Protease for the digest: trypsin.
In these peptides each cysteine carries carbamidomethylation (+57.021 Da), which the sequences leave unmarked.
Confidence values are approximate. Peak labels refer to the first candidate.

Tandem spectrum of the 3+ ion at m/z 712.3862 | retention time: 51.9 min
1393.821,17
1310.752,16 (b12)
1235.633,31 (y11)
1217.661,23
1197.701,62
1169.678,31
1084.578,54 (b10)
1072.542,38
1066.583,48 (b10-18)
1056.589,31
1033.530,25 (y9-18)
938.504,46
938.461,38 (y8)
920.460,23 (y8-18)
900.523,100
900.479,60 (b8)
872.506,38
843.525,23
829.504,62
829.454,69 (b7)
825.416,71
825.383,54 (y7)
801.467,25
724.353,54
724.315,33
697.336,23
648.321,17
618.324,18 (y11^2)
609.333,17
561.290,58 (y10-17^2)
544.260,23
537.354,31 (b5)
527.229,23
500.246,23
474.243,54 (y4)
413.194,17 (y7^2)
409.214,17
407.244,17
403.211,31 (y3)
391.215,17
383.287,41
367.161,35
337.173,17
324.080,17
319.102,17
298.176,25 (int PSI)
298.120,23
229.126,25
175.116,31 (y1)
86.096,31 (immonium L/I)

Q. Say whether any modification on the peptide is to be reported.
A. The answer is no.

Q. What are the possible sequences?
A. RLIPGYEAPSILTYSANNR (confidence 99%)

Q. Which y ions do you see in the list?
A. y1, y3, y4, y7, y8 and y11.

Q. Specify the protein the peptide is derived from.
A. Glutamine synthetase (glnA, P94845, Helicobacter pylori), residues 331 to 349.

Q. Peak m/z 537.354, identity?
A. At m/z 537.354: b5, corresponding to the first 5 residues (RLIPG), charge 1+.